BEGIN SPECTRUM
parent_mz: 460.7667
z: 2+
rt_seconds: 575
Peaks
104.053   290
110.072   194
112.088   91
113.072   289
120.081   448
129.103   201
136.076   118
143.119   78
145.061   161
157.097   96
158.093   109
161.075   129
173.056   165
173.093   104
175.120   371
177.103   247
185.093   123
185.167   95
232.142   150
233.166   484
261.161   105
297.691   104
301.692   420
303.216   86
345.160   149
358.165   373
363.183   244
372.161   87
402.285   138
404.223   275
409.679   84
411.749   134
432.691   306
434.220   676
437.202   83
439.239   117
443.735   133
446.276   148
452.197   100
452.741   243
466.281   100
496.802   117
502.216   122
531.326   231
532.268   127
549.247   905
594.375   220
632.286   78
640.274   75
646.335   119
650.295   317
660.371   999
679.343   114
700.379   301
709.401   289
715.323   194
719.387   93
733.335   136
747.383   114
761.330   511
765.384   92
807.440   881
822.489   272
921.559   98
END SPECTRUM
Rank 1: IFEEVRK
Probability correct: 95%
Next best: none in contention
Modifications: none; Elemental formula: C42H69N11O12; Calculated mass: 919.5127 Da; Intensity explained: 30%; Backbone bonds with an ion: 5 of 6; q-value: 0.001; Protein: UvrABC system protein A (uvrA, A0A8S0Y1N1); Protein positions: 167-173; Observed mass: 919.519 Da
Fragment ions:
660.371 y5
807.440 y6
233.166 a2
120.081 F immonium
358.165 internal-EEV
404.223 y6^2+
531.326 y4
129.103 y1-H2O
402.285 y3
261.161 b2
112.088 R-NH3 immonium
303.216 y2
Likely co-fragmented peptide: DGDTAVIDYRKK [z=3] - b2 173.056, y4 594.375, y5 709.401, y6 822.489, y7 921.559

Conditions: Source organism: Acididesulfobacillus acetoxydans. Protease for the digest: trypsin. Acquisition: HCD on Orbitrap Exploris 480.